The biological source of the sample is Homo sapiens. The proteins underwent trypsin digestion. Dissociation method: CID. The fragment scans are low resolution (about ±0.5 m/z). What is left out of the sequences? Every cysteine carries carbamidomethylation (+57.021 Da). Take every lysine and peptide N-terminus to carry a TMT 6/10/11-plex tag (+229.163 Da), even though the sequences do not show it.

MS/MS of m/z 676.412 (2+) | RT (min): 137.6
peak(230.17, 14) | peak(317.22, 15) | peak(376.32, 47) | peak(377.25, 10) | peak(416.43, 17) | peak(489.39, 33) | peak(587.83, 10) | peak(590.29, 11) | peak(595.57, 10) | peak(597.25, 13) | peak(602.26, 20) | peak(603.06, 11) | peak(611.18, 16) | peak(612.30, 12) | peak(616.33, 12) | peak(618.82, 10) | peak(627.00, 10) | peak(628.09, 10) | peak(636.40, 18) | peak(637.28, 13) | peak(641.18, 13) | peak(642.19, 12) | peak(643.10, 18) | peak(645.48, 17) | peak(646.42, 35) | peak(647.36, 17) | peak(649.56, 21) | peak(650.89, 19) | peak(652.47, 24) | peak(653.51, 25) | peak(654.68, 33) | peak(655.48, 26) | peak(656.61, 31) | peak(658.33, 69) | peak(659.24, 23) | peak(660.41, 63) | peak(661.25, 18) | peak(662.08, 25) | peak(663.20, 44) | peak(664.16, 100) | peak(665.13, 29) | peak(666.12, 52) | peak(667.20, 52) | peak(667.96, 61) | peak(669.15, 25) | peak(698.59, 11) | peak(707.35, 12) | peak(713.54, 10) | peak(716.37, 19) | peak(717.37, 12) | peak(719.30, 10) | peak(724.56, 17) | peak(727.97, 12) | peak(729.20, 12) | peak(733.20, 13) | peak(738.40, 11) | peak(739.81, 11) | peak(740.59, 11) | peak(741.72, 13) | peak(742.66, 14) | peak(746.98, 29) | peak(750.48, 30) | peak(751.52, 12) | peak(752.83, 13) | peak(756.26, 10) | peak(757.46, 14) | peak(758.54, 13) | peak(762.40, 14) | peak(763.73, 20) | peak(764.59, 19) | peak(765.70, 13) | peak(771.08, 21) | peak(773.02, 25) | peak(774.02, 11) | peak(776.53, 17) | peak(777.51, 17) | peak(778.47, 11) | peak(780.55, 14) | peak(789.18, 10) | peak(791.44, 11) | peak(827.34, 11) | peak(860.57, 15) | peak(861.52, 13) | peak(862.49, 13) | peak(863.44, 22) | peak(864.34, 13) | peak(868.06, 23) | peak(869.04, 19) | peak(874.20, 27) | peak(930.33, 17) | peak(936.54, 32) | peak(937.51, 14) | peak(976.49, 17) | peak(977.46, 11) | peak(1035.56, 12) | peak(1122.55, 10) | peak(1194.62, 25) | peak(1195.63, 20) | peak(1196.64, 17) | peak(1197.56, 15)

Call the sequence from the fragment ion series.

Given a precursor m/z of 676.412 and a charge of 2+, the neutral mass equals 1350.809 Da.

Stepping through the y ions from the C-terminus, beginning from water plus a proton (19.018):
y1 376.32: +357.30 = K(+229.16)
y2 489.39: +113.07 = L/I
y3 636.40: +147.01 = F
y4 750.48: +114.08 = N
y5 936.54: +186.06 = W
y6 1035.56: +99.02 = V
MH+ exceeds the last y ion by 316.26, corresponding to S with the terminal +229.16

The b series goes from the N-terminus, and its starting value is a proton (1.007):
b1 317.22: +316.21 = S with the terminal +229.16
b2 416.43: +99.21 = V
b3 602.26: +185.83 = W
b4 716.37: +114.11 = N
b5 863.44: +147.07 = F
b6 976.49: +113.05 = L/I
From the last b ion to the whole peptide (MH+, less water): 357.32 = K(+229.16)

Matched peptide: SVWNFLK. Calculated mass: 1350.807 Da. The steps do not tell L from I, so the letters chosen there are not shown by the ladders.

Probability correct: 99%
Fragment assignments: 317.22 is b1 | 376.32 is y1 | 377.25 is y1 iso1 | 416.43 is b2 | 489.39 is y2 | 602.26 is b3 | 603.06 is b3 iso1 | 636.40 is y3 | 716.37 is b4 | 750.48 is y4 | 751.52 is y4 iso1 | 863.44 is b5 | 864.34 is b5 iso1 | 936.54 is y5 | 937.51 is y5 iso1 | 976.49 is b6 | 977.46 is b6 iso1 | 1035.56 is y6